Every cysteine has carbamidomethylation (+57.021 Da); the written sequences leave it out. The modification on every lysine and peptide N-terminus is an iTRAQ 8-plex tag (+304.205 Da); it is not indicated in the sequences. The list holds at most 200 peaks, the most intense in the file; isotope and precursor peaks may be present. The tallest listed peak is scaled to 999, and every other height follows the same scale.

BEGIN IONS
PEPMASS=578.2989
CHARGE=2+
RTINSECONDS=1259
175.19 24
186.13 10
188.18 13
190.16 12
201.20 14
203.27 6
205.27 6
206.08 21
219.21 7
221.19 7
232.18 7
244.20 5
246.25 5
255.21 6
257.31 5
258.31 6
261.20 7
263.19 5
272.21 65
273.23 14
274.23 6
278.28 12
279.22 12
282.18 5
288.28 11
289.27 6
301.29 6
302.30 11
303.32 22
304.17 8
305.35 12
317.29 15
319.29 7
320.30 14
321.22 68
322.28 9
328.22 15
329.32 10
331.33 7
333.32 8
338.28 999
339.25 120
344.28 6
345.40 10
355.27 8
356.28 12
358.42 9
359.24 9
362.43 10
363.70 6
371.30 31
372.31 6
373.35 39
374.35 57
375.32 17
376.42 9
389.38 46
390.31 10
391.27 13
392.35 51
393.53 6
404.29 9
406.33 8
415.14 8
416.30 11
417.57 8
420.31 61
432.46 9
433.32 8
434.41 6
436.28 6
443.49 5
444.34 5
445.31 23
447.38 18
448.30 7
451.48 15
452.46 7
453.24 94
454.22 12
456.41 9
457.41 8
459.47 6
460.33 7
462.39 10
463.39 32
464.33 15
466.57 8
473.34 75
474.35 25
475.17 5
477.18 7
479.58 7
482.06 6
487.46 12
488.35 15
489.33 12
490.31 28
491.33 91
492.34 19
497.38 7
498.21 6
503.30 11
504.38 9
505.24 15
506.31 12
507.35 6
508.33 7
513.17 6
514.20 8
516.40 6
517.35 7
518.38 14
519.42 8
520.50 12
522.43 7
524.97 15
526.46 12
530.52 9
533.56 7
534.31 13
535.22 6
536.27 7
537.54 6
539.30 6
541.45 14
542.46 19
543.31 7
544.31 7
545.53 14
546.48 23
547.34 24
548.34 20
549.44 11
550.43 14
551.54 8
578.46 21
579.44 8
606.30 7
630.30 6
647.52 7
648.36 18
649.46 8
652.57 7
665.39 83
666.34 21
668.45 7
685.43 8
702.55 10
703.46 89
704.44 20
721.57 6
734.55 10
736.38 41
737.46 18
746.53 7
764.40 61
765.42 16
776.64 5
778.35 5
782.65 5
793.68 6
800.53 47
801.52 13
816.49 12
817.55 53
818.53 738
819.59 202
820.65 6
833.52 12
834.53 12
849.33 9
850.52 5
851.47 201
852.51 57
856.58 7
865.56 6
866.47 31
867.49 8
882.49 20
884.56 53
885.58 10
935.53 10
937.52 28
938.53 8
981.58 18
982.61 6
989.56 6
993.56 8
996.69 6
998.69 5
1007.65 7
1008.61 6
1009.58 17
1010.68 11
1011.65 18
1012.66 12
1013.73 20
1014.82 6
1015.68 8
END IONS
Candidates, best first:
  SVPDDYR, highly likely, 90%
Modified residues: only the fixed ones | Precursor mass error: -3.6 ppm | Share of listed intensity explained: 52% | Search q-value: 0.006 | Source protein: Lethal(2) giant larvae protein homolog 1 (Llgl1, Q8K4K5) | Precursor neutral mass: 1154.583 Da
Fragment matches:
| m/z | ion |
|---|---|
| 338.28 | y2 |
| 818.53 | b5 |
| 819.59 | b5 isotope |
| 453.24 | y3 |
| 491.33 | b2 |
| 703.46 | b4 |
| 665.39 | y5 |
| 473.34 | b2-H2O |
| 321.22 | y2-NH3 |
| 764.40 | y6 |
| 392.35 | b1 |
| 800.53 | b5-H2O |
| 463.39 | a2 |
| 175.19 | y1 |
| 666.34 | y5 isotope |
| 704.44 | b4 isotope |
| 492.34 | b2 isotope |
| 765.42 | y6 isotope |
| 801.52 | b5-H2O isotope |
| 454.22 | y3 isotope |
| 393.53 | b1 isotope |

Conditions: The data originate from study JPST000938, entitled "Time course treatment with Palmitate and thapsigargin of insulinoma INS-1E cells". Species sampled: Rattus rattus. Sample details: material: INS-1E insulinoma cells; strain: INS-1E. Cleaved with trypsin. The peptide ions were fragmented by CID; the mass spectrometer was LTQ Orbitrap Velos. Low-resolution MS/MS; allow 0.5 m/z on fragment masses.